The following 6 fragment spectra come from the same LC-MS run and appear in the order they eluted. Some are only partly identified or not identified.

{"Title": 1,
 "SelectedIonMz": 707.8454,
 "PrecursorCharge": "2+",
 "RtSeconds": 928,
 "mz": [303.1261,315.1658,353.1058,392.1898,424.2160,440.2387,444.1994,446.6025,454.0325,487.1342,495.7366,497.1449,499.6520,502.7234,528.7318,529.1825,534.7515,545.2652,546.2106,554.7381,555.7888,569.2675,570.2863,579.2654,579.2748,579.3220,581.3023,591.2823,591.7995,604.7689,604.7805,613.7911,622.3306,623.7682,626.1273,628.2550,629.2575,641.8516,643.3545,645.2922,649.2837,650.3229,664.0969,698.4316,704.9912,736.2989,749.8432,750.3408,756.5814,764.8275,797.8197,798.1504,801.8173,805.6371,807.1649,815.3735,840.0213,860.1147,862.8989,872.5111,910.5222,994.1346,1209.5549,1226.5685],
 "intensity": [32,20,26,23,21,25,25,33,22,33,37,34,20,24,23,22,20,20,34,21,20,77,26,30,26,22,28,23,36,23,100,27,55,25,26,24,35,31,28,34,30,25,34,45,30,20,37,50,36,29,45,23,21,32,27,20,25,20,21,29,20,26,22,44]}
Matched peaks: 534.7515 (b11++); 569.2675 (b12-H2O++); 581.3023 (b6); 604.7805 (b13-H2O++); 613.7911 (b13++); 1226.5685 (b13)
Candidate sequences:
- TAHLSAVSEDGSAVA - tentative

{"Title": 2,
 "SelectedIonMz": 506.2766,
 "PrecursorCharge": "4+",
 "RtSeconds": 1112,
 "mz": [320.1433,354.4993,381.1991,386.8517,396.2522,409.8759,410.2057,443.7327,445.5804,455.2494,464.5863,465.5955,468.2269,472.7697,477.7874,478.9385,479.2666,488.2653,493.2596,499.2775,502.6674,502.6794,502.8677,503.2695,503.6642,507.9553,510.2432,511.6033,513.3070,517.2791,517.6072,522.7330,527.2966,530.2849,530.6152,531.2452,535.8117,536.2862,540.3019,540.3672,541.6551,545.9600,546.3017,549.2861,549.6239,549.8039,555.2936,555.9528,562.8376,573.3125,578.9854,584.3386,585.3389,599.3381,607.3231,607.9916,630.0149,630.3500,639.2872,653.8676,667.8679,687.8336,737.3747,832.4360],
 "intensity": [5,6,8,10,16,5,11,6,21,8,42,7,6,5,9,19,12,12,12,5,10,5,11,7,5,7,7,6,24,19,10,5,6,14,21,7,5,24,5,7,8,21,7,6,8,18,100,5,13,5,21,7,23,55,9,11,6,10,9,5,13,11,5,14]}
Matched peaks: 443.7327 (b9++); 445.5804 (b13+++); 464.5863 (b14+++); 488.2653 (b15+++); 493.2596 (b10++); 517.2791 (b16+++); 536.2862 (b17+++); 546.3017 (y18+++); 549.8039 (b11++); 555.2936 (b18+++); 599.3381 (b12++); 607.3231 (b20+++); 667.8679 (b13++); 832.4360 (b18++)
Candidate sequences:
- SARARAGESVLVHGASGGVGLA - confident
Modified residues: none; Molecular formula: C84H144N30O28; Monoisotopic mass: 2021.0766 Da; Intensity explained: 43%; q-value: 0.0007

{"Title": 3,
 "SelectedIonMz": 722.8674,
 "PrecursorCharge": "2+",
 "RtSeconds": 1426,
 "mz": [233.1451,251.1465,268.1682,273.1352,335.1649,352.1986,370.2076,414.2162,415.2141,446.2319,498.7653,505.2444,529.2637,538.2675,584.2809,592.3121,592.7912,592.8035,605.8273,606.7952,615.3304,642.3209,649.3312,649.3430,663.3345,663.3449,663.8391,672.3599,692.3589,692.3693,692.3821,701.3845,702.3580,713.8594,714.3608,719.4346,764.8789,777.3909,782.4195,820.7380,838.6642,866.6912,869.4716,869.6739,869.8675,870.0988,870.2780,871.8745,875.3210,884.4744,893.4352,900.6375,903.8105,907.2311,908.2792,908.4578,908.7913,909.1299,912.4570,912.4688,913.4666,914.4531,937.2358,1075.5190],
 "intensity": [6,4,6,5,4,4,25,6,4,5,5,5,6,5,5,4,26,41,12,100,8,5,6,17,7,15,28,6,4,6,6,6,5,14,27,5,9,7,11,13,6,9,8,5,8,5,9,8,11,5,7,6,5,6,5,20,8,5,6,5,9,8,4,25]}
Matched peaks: 233.1451 (y2); 352.1986 (y3-H2O); 370.2076 (y3); 505.2444 (internal-PLMY); 529.2637 (b9-H2O++); 538.2675 (b9++); 605.8273 (y10-H2O++); 606.7952 (b10++); 663.3345 (b11++); 713.8594 (precursor-H2O++); 714.3608 (precursor-NH3++); 777.3909 (y6); 912.4570 (b8); 1075.5190 (b9)
Candidate sequences:
- SETRPPLMYHLT - fairly confident
Modified residues: none; Molecular formula: C64H101N17O19S; Monoisotopic mass: 1443.7180 Da; Intensity explained: 37%; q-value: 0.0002

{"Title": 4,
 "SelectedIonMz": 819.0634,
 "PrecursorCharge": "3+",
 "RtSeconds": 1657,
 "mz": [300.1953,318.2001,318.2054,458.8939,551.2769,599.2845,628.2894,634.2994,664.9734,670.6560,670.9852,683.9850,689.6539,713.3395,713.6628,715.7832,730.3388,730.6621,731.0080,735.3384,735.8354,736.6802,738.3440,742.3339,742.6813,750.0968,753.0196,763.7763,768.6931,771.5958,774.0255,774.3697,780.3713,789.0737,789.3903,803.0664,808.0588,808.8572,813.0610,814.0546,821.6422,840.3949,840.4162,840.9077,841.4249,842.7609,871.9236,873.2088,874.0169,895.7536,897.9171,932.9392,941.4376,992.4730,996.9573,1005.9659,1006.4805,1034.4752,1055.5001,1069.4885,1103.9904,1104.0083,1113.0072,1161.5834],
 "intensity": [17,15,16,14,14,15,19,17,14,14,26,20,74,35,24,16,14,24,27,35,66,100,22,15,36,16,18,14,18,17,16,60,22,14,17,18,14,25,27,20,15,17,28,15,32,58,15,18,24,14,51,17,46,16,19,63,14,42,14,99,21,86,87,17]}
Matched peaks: 300.1953 (y3-H2O); 318.2001 (y3); 735.3384 (b13++); 813.0610 (precursor-H2O+++); 840.4162 (b15++); 897.9171 (b16++); 932.9392 (b17-NH3++); 941.4376 (b17++); 996.9573 (b18-NH3++); 1069.4885 (b20++); 1104.0083 (b21-H2O++); 1113.0072 (b21++)
Candidate sequences:
- VEPRTEDSSAHM[Oxidation]LPLDSQGASLV - fairly confident
Modified residues: oxidation on M12; Molecular formula: C102H167N29O39S; Monoisotopic mass: 2454.1697 Da; Intensity explained: 29%; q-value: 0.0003

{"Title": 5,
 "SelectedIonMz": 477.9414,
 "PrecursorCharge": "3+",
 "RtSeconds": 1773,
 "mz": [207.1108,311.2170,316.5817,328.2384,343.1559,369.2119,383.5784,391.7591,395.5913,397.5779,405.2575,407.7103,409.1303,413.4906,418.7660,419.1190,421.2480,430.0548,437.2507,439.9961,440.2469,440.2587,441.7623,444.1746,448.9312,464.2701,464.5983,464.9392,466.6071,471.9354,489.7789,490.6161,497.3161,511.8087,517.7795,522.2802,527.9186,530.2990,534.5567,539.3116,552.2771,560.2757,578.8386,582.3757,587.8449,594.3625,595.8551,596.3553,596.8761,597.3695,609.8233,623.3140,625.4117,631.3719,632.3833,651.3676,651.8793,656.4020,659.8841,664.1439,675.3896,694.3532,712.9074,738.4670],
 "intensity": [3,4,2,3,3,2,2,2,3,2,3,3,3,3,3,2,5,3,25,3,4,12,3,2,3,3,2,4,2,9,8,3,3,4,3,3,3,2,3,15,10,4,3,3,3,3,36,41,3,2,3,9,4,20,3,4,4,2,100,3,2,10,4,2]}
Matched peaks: 405.2575 (b8++); 421.2480 (y11+++); 437.2507 (y3); 440.2587 (y12+++); 471.9354 (precursor-H2O+++); 489.7789 (y8++); 539.3116 (y9++); 552.2771 (y4); 595.8551 (y10++); 596.3553 (y10++ 13C); 623.3140 (y5); 631.3719 (y11++); 651.3676 (y12-NH3++); 659.8841 (y12++); 694.3532 (y6); 738.4670 (b7)
Candidate sequences:
- [Acetyl]-AGALVRKAADYVR - confident
Modified residues: acetylation on the N-terminus; Molecular formula: C63H106N20O18; Monoisotopic mass: 1430.7994 Da; Intensity explained: 69%; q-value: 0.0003

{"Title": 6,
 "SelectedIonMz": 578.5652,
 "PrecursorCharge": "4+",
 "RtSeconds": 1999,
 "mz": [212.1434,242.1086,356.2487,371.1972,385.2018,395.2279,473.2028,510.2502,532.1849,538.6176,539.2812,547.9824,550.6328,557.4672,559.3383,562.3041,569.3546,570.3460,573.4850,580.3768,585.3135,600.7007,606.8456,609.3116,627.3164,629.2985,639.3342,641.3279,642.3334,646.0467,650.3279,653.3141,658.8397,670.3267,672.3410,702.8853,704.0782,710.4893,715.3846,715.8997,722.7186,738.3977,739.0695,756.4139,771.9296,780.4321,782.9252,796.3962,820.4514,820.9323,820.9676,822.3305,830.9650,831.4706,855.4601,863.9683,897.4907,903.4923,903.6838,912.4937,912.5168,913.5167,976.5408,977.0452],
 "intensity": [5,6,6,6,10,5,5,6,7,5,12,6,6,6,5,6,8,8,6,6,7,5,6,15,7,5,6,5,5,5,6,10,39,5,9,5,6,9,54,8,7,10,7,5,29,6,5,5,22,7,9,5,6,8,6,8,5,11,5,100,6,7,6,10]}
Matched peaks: 385.2018 (b7++); 395.2279 (internal-PSPL); 473.2028 (y3); 585.3135 (b5); 609.3116 (y9++); 629.2985 (y4); 650.3279 (y10-NH3++); 658.8397 (y10++); 672.3410 (b6); 715.3846 (y11++); 771.9296 (y12++); 820.4514 (y13++); 855.4601 (y14-NH3++); 863.9683 (y14++); 903.4923 (y15-H2O++); 912.4937 (y15++); 976.5408 (y16++); 977.0452 (y16++ 13C)
Candidate sequences:
- VMEKPSPLLVGREFVRQYY - confident
Modified residues: none; Molecular formula: C107H167N27O28S; Monoisotopic mass: 2310.2195 Da; Intensity explained: 54%; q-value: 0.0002

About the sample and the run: organism=Mus musculus. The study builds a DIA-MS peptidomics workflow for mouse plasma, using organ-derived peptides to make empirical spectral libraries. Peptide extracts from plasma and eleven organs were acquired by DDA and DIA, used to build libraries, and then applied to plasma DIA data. Sample conditions: material: kidney; extract: endogenous peptide extract. Digestion enzyme: none used. MS instrument: timsTOF HT.